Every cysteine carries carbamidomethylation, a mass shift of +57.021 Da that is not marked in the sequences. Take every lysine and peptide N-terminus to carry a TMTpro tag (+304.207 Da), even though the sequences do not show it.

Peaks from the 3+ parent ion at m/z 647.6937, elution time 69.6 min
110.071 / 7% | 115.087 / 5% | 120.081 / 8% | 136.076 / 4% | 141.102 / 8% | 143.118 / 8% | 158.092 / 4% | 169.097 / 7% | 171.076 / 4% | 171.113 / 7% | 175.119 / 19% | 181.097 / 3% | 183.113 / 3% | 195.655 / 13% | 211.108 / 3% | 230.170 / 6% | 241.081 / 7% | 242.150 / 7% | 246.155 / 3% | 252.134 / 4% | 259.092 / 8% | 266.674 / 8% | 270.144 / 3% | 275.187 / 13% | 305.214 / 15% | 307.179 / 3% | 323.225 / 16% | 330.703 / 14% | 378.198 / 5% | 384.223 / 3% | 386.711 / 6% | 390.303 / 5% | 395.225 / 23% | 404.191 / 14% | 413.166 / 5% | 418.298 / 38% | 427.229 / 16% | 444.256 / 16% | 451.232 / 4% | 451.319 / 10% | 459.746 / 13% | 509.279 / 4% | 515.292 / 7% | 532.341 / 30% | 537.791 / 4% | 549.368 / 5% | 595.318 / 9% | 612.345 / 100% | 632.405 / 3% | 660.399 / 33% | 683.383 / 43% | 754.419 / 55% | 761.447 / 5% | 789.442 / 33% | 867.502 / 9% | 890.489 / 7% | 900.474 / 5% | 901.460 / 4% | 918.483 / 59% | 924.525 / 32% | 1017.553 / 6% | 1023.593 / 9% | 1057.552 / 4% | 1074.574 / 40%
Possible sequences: {"INQEEVGLAAPAPTAR": "very high"}
Modifications: only the fixed ones
Molecular formula: C78[13C]7H142N22[15N]2O27
Monoisotopic mass: 1940.0652 Da
Explained intensity: 76%
Bonds covered: 14 of 15
Residues whose order the peaks leave open: P13-T14
Identified fragments: 175.119 = y1 +R | 246.155 = y2 +A | 444.256 = y4 +PT | 515.292 = y5 +A | 612.345 = y6 +P | 683.383 = y7 +A | 754.419 = y8 +A | 867.502 = y9 +L | 924.525 = y10 +G | 1023.593 = y11 +V | 418.298 = b1 +I | 532.341 = b2 +N | 660.399 = b3 +Q | 789.442 = b4 +E | 918.483 = b5 +E | 1017.553 = b6 +V | 1074.574 = b7 +G | 158.092 = y1-NH3 | 427.229 = y4-NH3 | 595.318 = y6-NH3 | 900.474 = b5-H2O | 901.460 = b5-NH3 | 1057.552 = b7-NH3 | 390.303 = a1 | 632.405 = a3 | 761.447 = a4 | 890.489 = a5 | 141.102 = int AP-CO | 143.118 = int GL-CO | 169.097 = int AP | 171.113 = int GL | 241.081 = int EE-H2O | 242.150 = int GLA | 252.134 = int APT-H2O | 259.092 = int EE | 270.144 = int APT | 305.214 = intact tag

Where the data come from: The sample comes from Homo sapiens. The protease used was trypsin. Fragmentation: HCD; instrument: Orbitrap Exploris 480.